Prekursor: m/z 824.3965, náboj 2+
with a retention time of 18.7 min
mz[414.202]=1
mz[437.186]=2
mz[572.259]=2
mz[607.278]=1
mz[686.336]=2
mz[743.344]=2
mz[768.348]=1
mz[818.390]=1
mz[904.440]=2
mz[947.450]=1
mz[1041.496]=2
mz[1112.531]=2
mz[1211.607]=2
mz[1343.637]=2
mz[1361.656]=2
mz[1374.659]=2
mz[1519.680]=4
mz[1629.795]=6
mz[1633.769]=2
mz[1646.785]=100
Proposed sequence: LC(+57.02)YVAHDVEEERK, probability 0.90
Mods: carbamidomethylation on C2 | Formula: C70H110N20O24S | Error: +3.8 ppm | Intensity explained: 8% | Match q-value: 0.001 | Precursor neutral mass: 1646.778 Da | Order not shown by the fragments: L1-C2, D7-K13
Fragment assignments: 1374.659: y11, 1211.607: y10, 1112.531: y9, 904.440: y7, 1041.496: y8, 437.186: b3

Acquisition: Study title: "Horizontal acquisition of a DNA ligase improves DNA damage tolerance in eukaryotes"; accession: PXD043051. The specimen is from Adineta vaga. The sample: material: whole animal soluble protein extract. Enzyme used for proteolysis: trypsin. Instrument | timsTOF Pro.